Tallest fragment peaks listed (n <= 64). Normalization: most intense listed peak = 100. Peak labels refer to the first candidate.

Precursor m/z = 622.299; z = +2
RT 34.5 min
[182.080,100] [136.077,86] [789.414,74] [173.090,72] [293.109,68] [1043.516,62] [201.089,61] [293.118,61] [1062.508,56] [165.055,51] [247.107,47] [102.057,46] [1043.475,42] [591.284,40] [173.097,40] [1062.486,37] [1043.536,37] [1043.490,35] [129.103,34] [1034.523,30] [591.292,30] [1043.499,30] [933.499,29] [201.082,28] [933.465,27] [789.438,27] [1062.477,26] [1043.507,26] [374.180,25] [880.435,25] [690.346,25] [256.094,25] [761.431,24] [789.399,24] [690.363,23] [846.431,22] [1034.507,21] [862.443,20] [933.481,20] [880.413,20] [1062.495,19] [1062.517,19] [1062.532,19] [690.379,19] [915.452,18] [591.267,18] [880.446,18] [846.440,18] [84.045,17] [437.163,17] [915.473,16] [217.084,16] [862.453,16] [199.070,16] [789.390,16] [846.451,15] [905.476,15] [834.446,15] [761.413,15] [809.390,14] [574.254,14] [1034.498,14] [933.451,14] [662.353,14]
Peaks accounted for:
84.045 imm(E-H2O)
136.077 imm(Y)
173.090 a2
182.080 y1
201.089 b2
293.109 y2-H2O
437.163 y4-H2O
574.254 b5-NH3
591.292 b5
690.363 b6
761.431 a7
789.414 b7
846.451 b8
862.443 y8-H2O
880.446 y8
915.473 b9-H2O
933.481 b9
1034.523 a10
1043.516 y9
1062.517 b10
Possible sequences:
#1 AEYARVVGSEY, almost certain, 99%
Chemical formula: C55H82N14O19; Cleavages seen: 8 of 10; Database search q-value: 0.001; Protein: MAU2 chromatid cohesion factor homolog (MAU2, Q9Y6X3); Observed mass: 1242.583 Da

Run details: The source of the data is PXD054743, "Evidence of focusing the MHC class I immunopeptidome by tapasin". Sampled organism(s): Homo sapiens. Conditions of this sample: strain: LCL 721.220; material: B-lymphoblast cell line; genotype: HLA-B*44:02 with tapasin; extract: MHC class I immunoaffinity purified peptides, acid eluted; fraction: 2. The spectra come from peptides that were not subjected to protease digestion. The mass spectrometer used for acquisition was TripleTOF 5600.